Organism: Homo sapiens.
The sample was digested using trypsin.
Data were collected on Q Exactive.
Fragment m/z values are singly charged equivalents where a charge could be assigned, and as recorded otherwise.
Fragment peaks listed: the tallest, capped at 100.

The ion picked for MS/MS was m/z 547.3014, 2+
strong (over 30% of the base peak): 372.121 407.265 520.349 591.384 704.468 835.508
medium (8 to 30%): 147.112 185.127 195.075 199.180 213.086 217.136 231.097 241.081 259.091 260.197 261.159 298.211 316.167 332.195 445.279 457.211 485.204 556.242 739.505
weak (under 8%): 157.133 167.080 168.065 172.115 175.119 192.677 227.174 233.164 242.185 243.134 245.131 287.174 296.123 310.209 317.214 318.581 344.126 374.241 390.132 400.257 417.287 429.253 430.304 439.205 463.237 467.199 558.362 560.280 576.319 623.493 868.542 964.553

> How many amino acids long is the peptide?
The peptide is 9 residues long.

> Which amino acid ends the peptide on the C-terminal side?
Lysine, written K.

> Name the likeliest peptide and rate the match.
EEMLALFLK
Confidence: 99%
Alternatives: none

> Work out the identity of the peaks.
* 147.112 = y1+
* 157.133 = internal-LA-CO
* 185.127 = internal-LA
* 217.136 = internal-ML-CO
* 231.097 = a2+
* 233.164 = internal-LF-CO
* 241.081 = b2-H2O+
* 242.185 = y2-H2O+
* 245.131 = internal-ML
* 259.091 = b2+
* 260.197 = y2+
* 261.159 = internal-LF
* 298.211 = internal-LAL
* 316.167 = internal-MLA
* 332.195 = internal-ALF
* 372.121 = b3-H2O+
* 374.241 = internal-LFL
* 390.132 = b3+
* 407.265 = y3+
* 429.253 = internal-MLAL
* 445.279 = internal-LALF
* 485.204 = b4-H2O+
* 520.349 = y4+
* 556.242 = b5-H2O+
* 591.384 = y5+
* 704.468 = y6+
* 835.508 = y7+
* 964.553 = y8+

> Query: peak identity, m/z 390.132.
At m/z 390.132: b3+, corresponding to the first 3 residues (EEM), charge 1+.

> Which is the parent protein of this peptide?
GRB10-interacting GYF protein 2 (GIGYF2, Q6Y7W6), residues 46 to 54.

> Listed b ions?
b2 and b3.